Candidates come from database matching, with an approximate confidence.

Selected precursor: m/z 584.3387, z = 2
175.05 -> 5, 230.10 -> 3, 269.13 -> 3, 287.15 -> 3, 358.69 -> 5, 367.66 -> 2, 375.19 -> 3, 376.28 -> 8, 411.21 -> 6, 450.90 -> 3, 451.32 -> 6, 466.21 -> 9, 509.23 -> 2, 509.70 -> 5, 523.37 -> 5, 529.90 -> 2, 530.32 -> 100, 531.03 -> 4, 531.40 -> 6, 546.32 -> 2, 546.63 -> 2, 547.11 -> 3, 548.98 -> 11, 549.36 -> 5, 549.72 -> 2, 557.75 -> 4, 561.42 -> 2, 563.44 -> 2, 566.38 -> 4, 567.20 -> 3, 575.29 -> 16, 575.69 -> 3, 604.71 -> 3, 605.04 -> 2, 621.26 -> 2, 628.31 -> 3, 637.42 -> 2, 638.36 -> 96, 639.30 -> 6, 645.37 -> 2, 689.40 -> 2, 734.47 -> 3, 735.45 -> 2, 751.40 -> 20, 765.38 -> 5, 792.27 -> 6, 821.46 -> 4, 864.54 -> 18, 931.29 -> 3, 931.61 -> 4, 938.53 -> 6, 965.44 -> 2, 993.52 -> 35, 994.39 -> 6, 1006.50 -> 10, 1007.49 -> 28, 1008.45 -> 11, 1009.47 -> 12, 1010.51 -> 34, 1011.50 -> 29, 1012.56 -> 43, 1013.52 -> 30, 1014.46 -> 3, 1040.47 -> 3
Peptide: [+304.2071]-AFDLLER
Confidence in the match: high
Modified residues: a TMTpro tag on the N-terminus
Elemental formula: C47[13C]7H87N11[15N]2O15
Calculated mass: 1166.6620 Da
Mass error: +0.7 ppm
Share of listed intensity explained: 48%
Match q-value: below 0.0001
Measured neutral mass: 1166.663 Da
Residues whose order the peaks leave open: none
Marked peaks:
- y1, 175.05
- y2-NH3, 287.15
- b1, 376.28
- b2, 523.37
- y4, 530.32
- p-H2O^2, 575.29
- y5-NH3, 628.31
- b3, 638.36
- b3 isotope, 639.30
- y5, 645.37
- b4, 751.40
- b5, 864.54
- b6, 993.52
- b6 isotope, 994.39

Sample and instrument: The origin of the sample is Streptomyces formicae. Recorded for this sample: material: whole-cell biomass; medium: SFM agar; time: 5 days growth. Protease for the digest: trypsin. Instrument used: Orbitrap Eclipse. Fragmentation used: CID. Expect fragment mass errors of up to 0.5 m/z.